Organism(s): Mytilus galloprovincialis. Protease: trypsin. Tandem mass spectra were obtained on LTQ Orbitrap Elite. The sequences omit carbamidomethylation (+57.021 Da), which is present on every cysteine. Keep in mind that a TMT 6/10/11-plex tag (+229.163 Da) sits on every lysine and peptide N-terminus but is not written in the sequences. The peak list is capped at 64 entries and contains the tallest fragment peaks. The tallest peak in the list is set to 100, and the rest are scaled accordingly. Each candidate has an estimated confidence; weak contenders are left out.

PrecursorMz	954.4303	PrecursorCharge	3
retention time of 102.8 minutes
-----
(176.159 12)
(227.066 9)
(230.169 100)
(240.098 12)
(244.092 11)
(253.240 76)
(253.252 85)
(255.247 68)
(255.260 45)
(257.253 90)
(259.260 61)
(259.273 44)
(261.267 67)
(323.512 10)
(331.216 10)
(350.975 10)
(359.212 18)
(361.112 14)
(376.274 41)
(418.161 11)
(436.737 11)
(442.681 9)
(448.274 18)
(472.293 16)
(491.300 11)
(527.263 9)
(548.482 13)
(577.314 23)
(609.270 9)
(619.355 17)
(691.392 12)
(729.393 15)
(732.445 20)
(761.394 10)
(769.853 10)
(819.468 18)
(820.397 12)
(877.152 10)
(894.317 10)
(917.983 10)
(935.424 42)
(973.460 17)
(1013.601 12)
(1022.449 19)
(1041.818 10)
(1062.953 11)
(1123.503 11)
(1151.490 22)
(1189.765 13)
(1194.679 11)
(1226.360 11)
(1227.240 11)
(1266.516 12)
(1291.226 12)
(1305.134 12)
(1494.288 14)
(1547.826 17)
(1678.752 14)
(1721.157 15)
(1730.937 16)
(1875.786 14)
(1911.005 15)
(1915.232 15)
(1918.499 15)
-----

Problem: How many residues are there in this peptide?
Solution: Length: 21 residues.

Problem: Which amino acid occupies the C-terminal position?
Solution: Lysine [K].

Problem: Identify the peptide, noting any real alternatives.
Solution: AFENEDSEDQDETDSTSIQDK (confidence 99%)

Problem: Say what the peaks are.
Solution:
230.169 whole tag
935.424 b_6
376.274 y_1
577.314 b_3
1151.490 b_8
732.445 y_4
1022.449 b_7
448.274 b_2
819.468 y_5
619.355 y_3
1266.516 b_9
820.397 b_5
1123.503 a_8
491.300 y_2